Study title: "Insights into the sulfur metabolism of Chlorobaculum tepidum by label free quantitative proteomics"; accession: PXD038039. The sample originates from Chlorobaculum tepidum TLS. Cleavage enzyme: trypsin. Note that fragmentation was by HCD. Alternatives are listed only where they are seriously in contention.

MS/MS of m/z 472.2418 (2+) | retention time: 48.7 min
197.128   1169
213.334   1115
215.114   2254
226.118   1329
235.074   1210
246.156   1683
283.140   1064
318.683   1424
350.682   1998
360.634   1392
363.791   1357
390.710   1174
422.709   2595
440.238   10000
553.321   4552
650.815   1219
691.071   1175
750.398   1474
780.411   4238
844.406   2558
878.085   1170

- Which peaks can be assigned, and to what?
  440.238 -> y(4)+ | 553.321 -> y(5)+ | 780.411 -> y(8)-CH4SO+ | 422.709 -> y(8)++ | 844.406 -> y(8)+ | 350.682 -> y(6)++ | 246.156 -> y(2)+ | 318.683 -> y(6)-CH4SO++ | 226.118 -> b(3)-H2O+ | 235.074 -> int. SM[+15.9949] | 390.710 -> y(8)-CH4SO++

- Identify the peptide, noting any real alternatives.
  VGSM[+15.9949]IGHAR
Posterior probability: 0.99
Next best: n/a

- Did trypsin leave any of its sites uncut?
  Missed cleavages: none.

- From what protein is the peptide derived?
  Riboflavin biosynthesis protein (ribF, Q8KFS8), residues 45 to 53.